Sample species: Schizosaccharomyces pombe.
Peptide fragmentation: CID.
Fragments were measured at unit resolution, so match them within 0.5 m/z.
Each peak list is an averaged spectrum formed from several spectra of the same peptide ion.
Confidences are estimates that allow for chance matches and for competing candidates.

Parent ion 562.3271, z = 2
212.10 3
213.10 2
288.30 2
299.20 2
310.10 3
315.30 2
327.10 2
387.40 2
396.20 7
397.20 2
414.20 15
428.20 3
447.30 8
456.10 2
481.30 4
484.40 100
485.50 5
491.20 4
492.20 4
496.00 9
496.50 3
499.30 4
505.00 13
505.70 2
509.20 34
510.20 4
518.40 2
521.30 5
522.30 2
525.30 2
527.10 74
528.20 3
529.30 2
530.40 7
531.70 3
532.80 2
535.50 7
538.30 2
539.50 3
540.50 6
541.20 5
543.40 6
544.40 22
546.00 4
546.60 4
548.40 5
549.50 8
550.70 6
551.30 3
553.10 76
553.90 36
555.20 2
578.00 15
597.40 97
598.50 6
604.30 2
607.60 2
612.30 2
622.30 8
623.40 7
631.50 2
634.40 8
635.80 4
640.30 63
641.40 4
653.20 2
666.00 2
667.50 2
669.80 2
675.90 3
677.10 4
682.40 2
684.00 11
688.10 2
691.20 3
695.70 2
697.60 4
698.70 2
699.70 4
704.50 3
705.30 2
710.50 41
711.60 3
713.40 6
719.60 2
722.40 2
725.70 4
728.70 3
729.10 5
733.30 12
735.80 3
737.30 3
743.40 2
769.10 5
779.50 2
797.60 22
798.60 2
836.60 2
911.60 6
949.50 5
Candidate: DPNSLLPVLR (confidence 0.99)
Mods: none
Theoretical neutral mass: 1122.6397 Da
Assigned peaks: y2 = 288.30 | b3-NH3 = 310.10 | b3 = 327.10 | b4-H2O = 396.20 | b4 = 414.20 | y8-H2O++ = 447.30 | y4 = 484.40 | y4 iso1 = 485.50 | y9-H2O++ = 496.00 | y9++ = 505.00 | b5-H2O = 509.20 | parent-H2O++ = 553.10 | y5 = 597.40 | y5 iso1 = 598.50 | b6-H2O = 622.30 | b6 = 640.30 | b6 iso1 = 641.40 | y6 = 710.50 | y6 iso1 = 711.60 | b7 = 737.30 | y7-H2O = 779.50 | y7 = 797.60 | y7 iso1 = 798.60 | y8 = 911.60 | b9 = 949.50